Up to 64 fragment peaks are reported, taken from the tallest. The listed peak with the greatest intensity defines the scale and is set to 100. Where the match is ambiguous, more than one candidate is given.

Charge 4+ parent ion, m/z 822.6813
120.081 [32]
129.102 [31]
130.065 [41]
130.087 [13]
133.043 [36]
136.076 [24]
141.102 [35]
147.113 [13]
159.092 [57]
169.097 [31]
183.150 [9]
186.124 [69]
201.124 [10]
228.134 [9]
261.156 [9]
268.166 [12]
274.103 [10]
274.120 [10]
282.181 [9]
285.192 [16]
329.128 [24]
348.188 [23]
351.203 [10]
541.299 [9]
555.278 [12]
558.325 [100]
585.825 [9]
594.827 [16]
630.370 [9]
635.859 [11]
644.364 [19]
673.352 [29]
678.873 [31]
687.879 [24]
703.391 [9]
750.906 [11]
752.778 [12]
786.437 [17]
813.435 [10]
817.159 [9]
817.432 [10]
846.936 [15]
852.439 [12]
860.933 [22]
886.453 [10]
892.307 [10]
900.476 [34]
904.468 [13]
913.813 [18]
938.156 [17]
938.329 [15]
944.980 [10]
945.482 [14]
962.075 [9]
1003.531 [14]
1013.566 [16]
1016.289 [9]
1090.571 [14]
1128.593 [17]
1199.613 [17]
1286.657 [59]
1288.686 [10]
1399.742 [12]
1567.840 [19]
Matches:
1) [Carbamidomethyl]-KVPGAHAIGVNSVSWC[Carbamidomethyl]PAISADLNLDPLSNK - 60%
2) K[Carbamidomethyl]VPGAHAIGVNSVSWC[Carbamidomethyl]PAISADLNLDPLSNK - 30%
Localization is not certain.
Protein's organism: Trichoplusia ni
Assigned peaks for the first candidate: 147.113 y1+ +K, 261.156 y2+ +N, 348.188 y3+ +S, 558.325 y5+ +PL, 673.352 y6+ +D, 786.437 y7+ +L, 900.476 y8+ +N, 1013.566 y9+ +L, 1128.593 y10+ +D, 1286.657 y12+ +SA, 1399.742 y13+ +I, 1567.840 y15+ +PA, 186.124 b1+ +[Carbamidomethyl]-K, 285.192 b2+ +V, 594.827 b12++, 644.364 b13++ +V, 687.879 b14++ +S, 860.933 b16++ +WC[Carbamidomethyl], 944.980 b18++ +PA, 129.102 y1-H2O+, 130.087 y1-NH3+, 541.299 y5-NH3+, 268.166 b2-NH3+, 585.825 b12-H2O++, 678.873 b14-H2O++, 141.102 internal PA-CO, 169.097 internal PA, 201.124 internal IS, 228.134 internal LN, 274.103 internal SAD, 274.120 internal SW, 282.181 internal PAI, 329.128 internal C[Carbamidomethyl]PA, 555.278 internal PAISAD, 133.043 imm C(cam), 159.092 imm W, 945.482 b18++ 13C

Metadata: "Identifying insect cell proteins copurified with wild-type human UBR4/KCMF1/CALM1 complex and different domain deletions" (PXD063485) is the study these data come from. Species of origin: Trichoplusia ni. Conditions of this sample: strain: High Five cells; material: purified recombinant human UBR4/KCMF1/CALM1 complex with copurified insect proteins; extract: HisTrap affinity and size-exclusion purification. The protease here was trypsin. Data were collected with HCD fragmentation on Orbitrap Exploris 480.